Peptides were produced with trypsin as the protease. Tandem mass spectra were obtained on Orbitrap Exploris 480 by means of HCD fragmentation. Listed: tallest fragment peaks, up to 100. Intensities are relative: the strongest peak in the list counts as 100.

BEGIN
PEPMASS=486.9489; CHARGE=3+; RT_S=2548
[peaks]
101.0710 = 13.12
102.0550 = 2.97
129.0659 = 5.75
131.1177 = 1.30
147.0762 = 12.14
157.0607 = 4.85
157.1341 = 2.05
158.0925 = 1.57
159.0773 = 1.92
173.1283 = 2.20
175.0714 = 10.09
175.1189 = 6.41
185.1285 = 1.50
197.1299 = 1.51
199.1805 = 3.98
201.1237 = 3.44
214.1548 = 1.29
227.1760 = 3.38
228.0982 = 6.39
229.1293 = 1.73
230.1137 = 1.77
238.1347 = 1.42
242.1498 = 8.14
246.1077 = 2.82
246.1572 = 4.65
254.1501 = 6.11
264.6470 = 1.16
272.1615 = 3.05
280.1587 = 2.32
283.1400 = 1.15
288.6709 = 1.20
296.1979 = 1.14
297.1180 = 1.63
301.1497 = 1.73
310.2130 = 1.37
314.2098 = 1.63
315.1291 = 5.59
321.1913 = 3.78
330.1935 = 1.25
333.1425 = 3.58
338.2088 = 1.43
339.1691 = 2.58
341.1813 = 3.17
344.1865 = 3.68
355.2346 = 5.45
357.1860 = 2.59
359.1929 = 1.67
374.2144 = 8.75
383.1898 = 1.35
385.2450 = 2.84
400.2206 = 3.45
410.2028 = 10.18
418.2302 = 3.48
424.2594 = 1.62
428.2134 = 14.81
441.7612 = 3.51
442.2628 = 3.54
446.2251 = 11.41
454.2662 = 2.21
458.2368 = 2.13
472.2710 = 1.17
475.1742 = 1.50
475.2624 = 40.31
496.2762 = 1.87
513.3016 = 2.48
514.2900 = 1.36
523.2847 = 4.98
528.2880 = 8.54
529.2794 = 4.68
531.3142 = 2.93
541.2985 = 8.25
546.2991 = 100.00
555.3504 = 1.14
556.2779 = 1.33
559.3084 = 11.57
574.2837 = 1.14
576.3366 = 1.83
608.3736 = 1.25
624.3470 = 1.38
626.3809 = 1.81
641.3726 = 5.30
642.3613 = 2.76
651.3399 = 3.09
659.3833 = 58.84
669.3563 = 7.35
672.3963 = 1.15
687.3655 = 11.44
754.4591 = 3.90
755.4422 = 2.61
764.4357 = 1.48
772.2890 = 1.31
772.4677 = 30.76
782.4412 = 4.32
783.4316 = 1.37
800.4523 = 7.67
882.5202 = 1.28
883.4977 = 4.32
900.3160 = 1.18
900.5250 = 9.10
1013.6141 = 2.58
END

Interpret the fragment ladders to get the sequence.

A precursor at m/z 486.9489 with charge 3+ means a neutral mass of 1457.825 Da.

y ions in order from the C-terminus, measured from water plus a proton (19.018):
y1 175.1189: +156.1011 = R
y2 246.1572: +71.0383 = A
y3 374.2144: +128.0572 = Q
y4 475.2624: +101.0480 = T
y5 546.2991: +71.0367 = A
y6 659.3833: +113.0842 = L/I
y7 772.4677: +113.0844 = L/I
y8 900.5250: +128.0573 = Q
y9 1013.6141: +113.0891 = L/I
End of the y ladder to MH+: 445.22 = a gap (residues unknown)

b series, N-terminal residue first, counted from a proton (1.007):
b2 175.0714: +174.0641 = a gap, perhaps A + C, or S + S
b3 246.1077: +71.0363 = A
b4 333.1425: +87.0348 = S
b5 446.2251: +113.0826 = L/I
b6 559.3084: +113.0833 = L/I
b7 687.3655: +128.0571 = Q
b8 800.4523: +113.0868 = L/I

From these steps alone: [174.0641 Da]ASLLQLLATQAR. Mass does not tell L from I, so L stands for either.

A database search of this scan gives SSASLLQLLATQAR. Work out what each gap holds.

174.0641 Da is SS, whose residues add up to 174.064.
The whole peptide comes to 1457.820 Da, against 1457.825 measured.

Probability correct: 99%
Annotation: y5+ at 546.2991, y6+ at 659.3833, y4+ at 475.2624, y7+ at 772.4677, b5-H2O+ at 428.2134, Imm-Q at 101.0710, a2+ at 147.0762, b6+ at 559.3084, b7+ at 687.3655, b5+ at 446.2251, b2+ at 175.0714, y8+ at 900.5250, y3+ at 374.2144, y5-H2O+ at 528.2880, b6-H2O+ at 541.2985, internal LQ at 242.1498, b8+ at 800.4523, b7-H2O+ at 669.3563, y1+ at 175.1189, b3-H2O+ at 228.0982, internal ASL-H2O at 254.1501, b4-H2O+ at 315.1291, internal LLQ at 355.2346, y6-H2O+ at 641.3726, b2-H2O+ at 157.0607, y2+ at 246.1572, b8-H2O+ at 782.4412, y8-NH3+ at 883.4977, internal LL-CO at 199.1805, y7-H2O+ at 754.4591, y6-H2O++ at 321.1913, b4+ at 333.1425, internal SLLQ at 442.2628, y8-H2O++ at 441.7612, a5+ at 418.2302, internal SL at 201.1237, internal LL at 227.1760, internal ASL at 272.1615, a6+ at 531.3142, internal ASLL at 385.2450, b3+ at 246.1077, y6-NH3+ at 642.3613, y7-NH3+ at 755.4422, y3-NH3+ at 357.1860, y9+ at 1013.6141, internal SL-CO at 173.1283, y4-NH3+ at 458.2368, internal LA-CO at 157.1341, internal SA at 159.0773, internal TQ at 230.1137, internal ATQ at 301.1497, y2-NH3+ at 229.1293, internal SASL at 359.1929, internal SLL at 314.2098, y1-NH3+ at 158.0925, internal LA at 185.1285, y4++ at 238.1347, b8-NH3+ at 783.4316, internal LQ-CO at 214.1548, y8-H2O+ at 882.5202, y6++ at 330.1935, y5-H2O++ at 264.6470, internal ATQ-H2O at 283.1400, internal SLL-H2O at 296.1979